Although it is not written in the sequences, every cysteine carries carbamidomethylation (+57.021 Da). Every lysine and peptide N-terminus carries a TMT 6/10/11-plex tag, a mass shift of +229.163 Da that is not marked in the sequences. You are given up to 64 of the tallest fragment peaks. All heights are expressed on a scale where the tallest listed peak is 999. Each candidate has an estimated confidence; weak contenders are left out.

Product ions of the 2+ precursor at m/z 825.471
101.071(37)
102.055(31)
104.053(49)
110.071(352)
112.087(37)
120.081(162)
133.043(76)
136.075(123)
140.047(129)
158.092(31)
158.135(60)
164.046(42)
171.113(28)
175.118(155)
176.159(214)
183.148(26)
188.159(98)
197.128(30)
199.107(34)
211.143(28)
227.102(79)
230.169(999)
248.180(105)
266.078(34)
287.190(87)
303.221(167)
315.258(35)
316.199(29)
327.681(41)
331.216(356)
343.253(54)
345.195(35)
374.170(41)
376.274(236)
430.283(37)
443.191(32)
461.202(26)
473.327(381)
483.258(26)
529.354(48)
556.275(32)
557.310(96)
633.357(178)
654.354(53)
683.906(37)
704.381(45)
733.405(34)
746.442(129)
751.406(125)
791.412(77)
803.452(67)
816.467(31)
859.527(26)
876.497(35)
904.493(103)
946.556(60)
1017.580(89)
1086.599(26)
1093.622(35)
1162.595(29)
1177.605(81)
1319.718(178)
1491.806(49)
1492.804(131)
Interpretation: TPEFSIICPK (confidence 99%)
Theoretical neutral mass: 1648.9264 Da
Matched intensity: 57%
Neutral mass: 1648.927 Da
Residues the ladder does not order: P2-E3
Interpreted peaks:
101.071(37) <unknown>
102.055(31) <imm E>
104.053(49) <unknown>
110.071(352) <unknown>
112.087(37) <unknown>
120.081(162) <imm F>
133.043(76) <imm C(cam)>
136.075(123) <unknown>
140.047(129) <unknown>
158.092(31) <unknown>
158.135(60) <unknown>
164.046(42) <unknown>
171.113(28) <unknown>
175.118(155) <unknown>
176.159(214) <unknown>
183.148(26) <unknown>
188.159(98) <unknown>
197.128(30) <unknown>
199.107(34) <unknown>
211.143(28) <unknown>
227.102(79) <unknown>
230.169(999) <cleaved tag>
248.180(105) <unknown>
266.078(34) <unknown>
287.190(87) <unknown>
303.221(167) <a1>
315.258(35) <unknown>
316.199(29) <unknown>
327.681(41) <unknown>
331.216(356) <b1>
343.253(54) <unknown>
345.195(35) <unknown>
374.170(41) <int. PEF>
376.274(236) <y1>
430.283(37) <unknown>
443.191(32) <unknown>
461.202(26) <int. PEFS>
473.327(381) <y2>
483.258(26) <unknown>
529.354(48) <unknown>
556.275(32) <unknown>
557.310(96) <b3>
633.357(178) <y3>
654.354(53) <unknown>
683.906(37) <unknown>
704.381(45) <b4>
733.405(34) <unknown>
746.442(129) <y4>
751.406(125) <unknown>
791.412(77) <b5>
803.452(67) <unknown>
816.467(31) <precursor-H2O++>
859.527(26) <y5>
876.497(35) <a6>
904.493(103) <b6>
946.556(60) <y6>
1017.580(89) <b7>
1086.599(26) <unknown>
1093.622(35) <y7>
1162.595(29) <unknown>
1177.605(81) <b8>
1319.718(178) <y9>
1491.806(49) <unknown>
1492.804(131) <unknown>

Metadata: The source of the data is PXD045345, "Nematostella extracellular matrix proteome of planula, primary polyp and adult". The biological material was derived from Nematostella vectensis. Experimental condition: material: decellularized mesoglea (extracellular matrix). The sample was digested using trypsin. Instrument = Q Exactive.